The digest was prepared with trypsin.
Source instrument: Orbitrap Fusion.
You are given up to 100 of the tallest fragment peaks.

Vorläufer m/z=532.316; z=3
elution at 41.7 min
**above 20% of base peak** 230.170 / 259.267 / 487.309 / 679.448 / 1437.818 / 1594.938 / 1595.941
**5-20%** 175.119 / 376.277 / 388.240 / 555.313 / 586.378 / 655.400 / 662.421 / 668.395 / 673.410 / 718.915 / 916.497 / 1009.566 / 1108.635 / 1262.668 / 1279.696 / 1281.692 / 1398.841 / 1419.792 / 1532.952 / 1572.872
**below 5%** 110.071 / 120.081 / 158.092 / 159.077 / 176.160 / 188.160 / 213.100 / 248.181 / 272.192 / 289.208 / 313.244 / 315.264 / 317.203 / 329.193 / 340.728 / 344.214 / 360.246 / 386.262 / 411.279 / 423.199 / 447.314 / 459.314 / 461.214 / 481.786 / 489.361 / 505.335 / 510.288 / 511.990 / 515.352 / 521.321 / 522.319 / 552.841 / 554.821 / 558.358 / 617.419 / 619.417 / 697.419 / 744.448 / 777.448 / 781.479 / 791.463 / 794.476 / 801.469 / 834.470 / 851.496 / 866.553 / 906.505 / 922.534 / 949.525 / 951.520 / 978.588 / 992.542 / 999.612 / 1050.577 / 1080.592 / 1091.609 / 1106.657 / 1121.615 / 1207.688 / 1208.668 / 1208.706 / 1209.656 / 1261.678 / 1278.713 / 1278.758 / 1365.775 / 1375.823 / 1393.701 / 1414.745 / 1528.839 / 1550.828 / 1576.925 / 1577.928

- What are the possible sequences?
  (+229.16)-SAVVSAGDFK(+229.16)R
Certainty: firm, 99%
Other possibilities: none

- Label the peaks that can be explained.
  p M+1 = 1595.941, p = 1594.938, y3 = 679.448, intact tag = 230.170, b3 = 487.309, y7 = 1009.566, b8 = 916.497, b4 = 586.378, b2 = 388.240, y1 = 175.119, y8 = 1108.635, b5 = 673.410, b5-H2O = 655.400, y3-NH3 = 662.421, b1 = 317.203, y7-NH3 = 992.542, a3 = 459.314, y2-NH3 = 515.352, y5-NH3 = 834.470, imm(F) = 120.081, y6 = 922.534, y5 = 851.496, a2 = 360.246, y8-NH3 = 1091.609, y8++ = 554.821, b6 = 744.448, a1 = 289.208, y4 = 794.476, y1-NH3 = 158.092, b7 = 801.469, y4-NH3 = 777.448